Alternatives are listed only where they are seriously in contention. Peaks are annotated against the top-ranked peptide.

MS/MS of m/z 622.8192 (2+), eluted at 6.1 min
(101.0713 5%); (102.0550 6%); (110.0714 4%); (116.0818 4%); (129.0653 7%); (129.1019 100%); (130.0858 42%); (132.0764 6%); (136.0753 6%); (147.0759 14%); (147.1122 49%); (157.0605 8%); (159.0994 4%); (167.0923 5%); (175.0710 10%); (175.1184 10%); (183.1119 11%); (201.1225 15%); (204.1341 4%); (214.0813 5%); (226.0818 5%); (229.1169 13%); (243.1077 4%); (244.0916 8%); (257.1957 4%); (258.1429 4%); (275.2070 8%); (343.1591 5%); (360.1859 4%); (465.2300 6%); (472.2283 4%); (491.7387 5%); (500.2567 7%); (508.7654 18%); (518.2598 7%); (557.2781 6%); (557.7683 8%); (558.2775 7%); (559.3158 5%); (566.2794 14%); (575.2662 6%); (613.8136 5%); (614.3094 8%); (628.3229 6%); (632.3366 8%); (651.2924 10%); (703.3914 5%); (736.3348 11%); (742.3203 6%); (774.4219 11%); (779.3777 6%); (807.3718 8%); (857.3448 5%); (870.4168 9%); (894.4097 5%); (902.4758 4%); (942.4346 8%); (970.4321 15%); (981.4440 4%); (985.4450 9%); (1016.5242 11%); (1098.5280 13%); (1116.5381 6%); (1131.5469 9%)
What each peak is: {"y1 +K": 147.11, "y2 +K": 275.21, "y5 +H(cam)AY": 703.39, "y6 +A": 774.42, "y7 +Q": 902.48, "y8 +N": 1016.52, "y8^2": 508.77, "y9 +D": 1131.55, "y9^2": 566.28, "b2 +LD": 229.12, "b3 +N": 343.16, "b6 +QAH(cam)": 736.33, "b7 +A": 807.37, "b8 +Y": 970.43, "b9 +K": 1098.53, "y1-18": 129.10, "y1-17": 130.09, "y2-18": 257.20, "y8-17^2": 500.26, "y9-18^2": 557.28, "y9-17^2": 557.77, "a2": 201.12, "a7": 779.38, "a8": 942.43, "precursor-18^2": 613.81, "precursor-17^2": 614.31, "internal NQ": 243.11, "imm Q": 101.07, "imm H": 110.07, "imm Y": 136.08}
Hits: {"LDNQAH(cam)AYKK": 0.90}
Modified residues: carbamidomethylation on H6
Elemental formula: C54H85N17O17
Backbone bonds with an ion: 9 of 9
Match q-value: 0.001
Observed mass: 1243.624 Da
Order not shown by the fragments: none

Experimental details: Protein digestion was performed with trypsin. Instrument and fragmentation method: Q Exactive HF, HCD.